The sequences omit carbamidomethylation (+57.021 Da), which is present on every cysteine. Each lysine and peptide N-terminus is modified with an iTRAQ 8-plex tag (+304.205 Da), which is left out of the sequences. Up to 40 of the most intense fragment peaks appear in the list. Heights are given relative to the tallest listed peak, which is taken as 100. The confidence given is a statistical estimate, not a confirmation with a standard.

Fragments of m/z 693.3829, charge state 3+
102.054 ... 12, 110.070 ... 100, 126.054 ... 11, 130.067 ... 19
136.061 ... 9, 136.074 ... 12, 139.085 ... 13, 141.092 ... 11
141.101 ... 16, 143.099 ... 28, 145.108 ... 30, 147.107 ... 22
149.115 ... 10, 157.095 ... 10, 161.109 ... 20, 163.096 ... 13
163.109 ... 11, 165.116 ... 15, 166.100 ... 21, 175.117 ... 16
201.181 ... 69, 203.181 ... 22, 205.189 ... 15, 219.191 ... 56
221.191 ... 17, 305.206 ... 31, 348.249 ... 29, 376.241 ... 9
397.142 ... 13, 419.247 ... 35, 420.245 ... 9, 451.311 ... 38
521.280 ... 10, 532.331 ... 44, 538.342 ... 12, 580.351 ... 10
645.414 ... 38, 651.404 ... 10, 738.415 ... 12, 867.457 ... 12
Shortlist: {"NIIHGSDAVESAEK": "confident"}
Modified residues: only the fixed ones
Elemental formula: C75[13C]14H148N24[15N]2O30
Precursor error: +0.2 ppm
Backbone bonds with an ion: 9 of 13
From protein: Nucleoside diphosphate kinase (awd, P08879)
Position in protein: 116-129
Measured neutral mass: 2077.127 Da
Residues the ladder does not order: H4-G5, S6-D7, A8-V9, S11-A12
Interpreted peaks: y1 = 451.311 | y2 = 580.351 | y4 = 738.415 | y5 = 867.457 | b1 = 419.247 | b2 = 532.331 | b3 = 645.414 | b5++ = 420.245 | b7++ = 521.280 | HGSD internal = 397.142 | immonium E = 102.054 | immonium H = 110.070 | cleaved tag = 305.206

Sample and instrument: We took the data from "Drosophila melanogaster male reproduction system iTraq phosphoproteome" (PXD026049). The analysed material came from Drosophila melanogaster. Experimental condition: material: male reproductive system (testis, accessory gland, ejaculatory duct, ejaculatory bulb); extract: TiO2 phosphopeptide enrichment; mixed conditions: Wolbachia wMel-infected and uninfected males, 3 replicates each. Proteins were subjected to digestion with trypsin. The fragmentation method was HCD, and the measurements were made on Q Exactive HF.